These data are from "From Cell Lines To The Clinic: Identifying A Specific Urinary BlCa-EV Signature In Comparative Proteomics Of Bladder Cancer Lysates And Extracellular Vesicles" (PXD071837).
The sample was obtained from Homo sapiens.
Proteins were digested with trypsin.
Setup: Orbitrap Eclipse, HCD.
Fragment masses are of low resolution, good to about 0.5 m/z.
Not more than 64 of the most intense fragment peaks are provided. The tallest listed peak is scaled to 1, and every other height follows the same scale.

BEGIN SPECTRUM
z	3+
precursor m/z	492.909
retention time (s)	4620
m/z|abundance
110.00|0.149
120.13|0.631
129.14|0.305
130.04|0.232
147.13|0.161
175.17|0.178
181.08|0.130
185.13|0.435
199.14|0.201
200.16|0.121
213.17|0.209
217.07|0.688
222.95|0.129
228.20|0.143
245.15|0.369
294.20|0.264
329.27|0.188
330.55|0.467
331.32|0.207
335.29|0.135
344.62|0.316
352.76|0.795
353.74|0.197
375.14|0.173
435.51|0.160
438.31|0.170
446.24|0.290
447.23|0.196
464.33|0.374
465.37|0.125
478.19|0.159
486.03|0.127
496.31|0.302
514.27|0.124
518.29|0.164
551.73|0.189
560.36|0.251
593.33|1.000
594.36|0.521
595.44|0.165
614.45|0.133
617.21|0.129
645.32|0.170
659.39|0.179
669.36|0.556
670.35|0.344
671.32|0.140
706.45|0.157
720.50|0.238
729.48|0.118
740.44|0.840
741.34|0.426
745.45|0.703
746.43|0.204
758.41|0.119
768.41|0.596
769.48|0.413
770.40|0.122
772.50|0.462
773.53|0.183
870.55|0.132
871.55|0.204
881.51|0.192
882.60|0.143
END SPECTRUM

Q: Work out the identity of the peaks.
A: y1 175.17, y5 659.39, y6 772.50, y7 871.55, y10^2+ 617.21, b2 245.15, y4-17 514.27, a2 217.07, y6 isotope 773.53

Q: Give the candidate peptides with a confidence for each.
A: EDNC[+57.0215]SVLKDQLR
Est. probability: 0.99

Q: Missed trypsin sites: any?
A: 1, namely after K8.